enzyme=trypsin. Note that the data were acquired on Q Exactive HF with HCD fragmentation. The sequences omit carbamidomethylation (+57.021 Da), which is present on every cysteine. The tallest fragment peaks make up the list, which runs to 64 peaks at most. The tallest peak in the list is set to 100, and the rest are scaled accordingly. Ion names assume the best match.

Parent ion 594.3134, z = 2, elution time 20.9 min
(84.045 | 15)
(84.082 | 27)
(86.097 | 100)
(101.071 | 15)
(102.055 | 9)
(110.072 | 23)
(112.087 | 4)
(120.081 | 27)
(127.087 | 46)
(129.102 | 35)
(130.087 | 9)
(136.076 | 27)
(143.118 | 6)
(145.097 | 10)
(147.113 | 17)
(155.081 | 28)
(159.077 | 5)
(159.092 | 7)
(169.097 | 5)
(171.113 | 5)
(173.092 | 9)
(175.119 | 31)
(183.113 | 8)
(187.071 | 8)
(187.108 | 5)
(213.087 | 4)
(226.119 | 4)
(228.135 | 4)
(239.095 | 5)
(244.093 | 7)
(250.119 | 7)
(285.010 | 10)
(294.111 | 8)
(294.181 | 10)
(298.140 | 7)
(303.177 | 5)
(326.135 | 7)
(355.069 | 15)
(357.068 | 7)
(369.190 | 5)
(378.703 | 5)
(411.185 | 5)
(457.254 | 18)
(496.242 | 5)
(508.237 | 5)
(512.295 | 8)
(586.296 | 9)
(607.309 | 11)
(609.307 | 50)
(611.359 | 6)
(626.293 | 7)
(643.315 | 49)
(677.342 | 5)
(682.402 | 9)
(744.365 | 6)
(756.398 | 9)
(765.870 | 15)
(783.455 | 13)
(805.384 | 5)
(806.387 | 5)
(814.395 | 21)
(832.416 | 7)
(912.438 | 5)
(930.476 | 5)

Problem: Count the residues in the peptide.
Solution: It contains 9 residues.

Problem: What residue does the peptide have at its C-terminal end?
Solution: Arginine, written R.

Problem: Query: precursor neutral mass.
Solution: Applying (m/z − 1.00728) × 2 yields 1186.612 Da.

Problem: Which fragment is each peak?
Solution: 84.045 is immonium E-18, 84.082 is immonium K-17, 86.097 is immonium L/I, 101.071 is immonium Q, 102.055 is immonium E, 110.072 is immonium H, 112.087 is immonium R-17, 120.081 is immonium F, 175.119 is y1, 303.177 is y2, 378.703 is b6^2, 626.293 is b5-17, 643.315 is b5, 756.398 is b6, 912.438 is y7

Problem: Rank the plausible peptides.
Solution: KFHETLEQR (90%)

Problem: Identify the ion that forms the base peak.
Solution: The peak at m/z 86.097 is the ion immonium L/I, which here means the immonium ion of leucine or isoleucine.

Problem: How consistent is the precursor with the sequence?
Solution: Computed m/z 594.3120, giving +2.3 ppm error.